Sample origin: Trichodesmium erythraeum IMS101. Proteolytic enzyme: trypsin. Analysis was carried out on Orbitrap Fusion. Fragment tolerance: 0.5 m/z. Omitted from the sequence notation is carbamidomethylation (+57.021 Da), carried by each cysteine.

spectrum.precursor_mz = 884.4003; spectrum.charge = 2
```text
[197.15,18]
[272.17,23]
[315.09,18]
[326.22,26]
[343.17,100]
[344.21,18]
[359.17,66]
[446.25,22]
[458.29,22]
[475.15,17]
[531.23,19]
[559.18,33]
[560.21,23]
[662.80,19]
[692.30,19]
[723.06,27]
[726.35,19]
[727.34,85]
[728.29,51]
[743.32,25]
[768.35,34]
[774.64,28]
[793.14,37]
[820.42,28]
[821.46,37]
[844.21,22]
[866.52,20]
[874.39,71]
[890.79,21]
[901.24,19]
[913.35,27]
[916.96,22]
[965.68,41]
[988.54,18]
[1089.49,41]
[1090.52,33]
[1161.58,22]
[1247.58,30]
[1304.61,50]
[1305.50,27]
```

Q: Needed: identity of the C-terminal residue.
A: R (arginine).

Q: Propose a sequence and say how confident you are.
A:
- GDGSFGSATNFPVGDSPR, probability 99%

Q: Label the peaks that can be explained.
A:
mz,ion
272.17,y2 +PR
359.17,y3 +S
531.23,y5 +GD
727.34,y7 +PV
874.39,y8 +F
988.54,y9 +N
1089.49,y10 +T
1247.58,y12 +SA
1304.61,y13 +G
726.35,y14(2+) +F
446.25,b5-18
728.29,y7+i
1090.52,y10+i
1305.50,y13+i

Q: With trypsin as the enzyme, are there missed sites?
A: Missed sites: 0.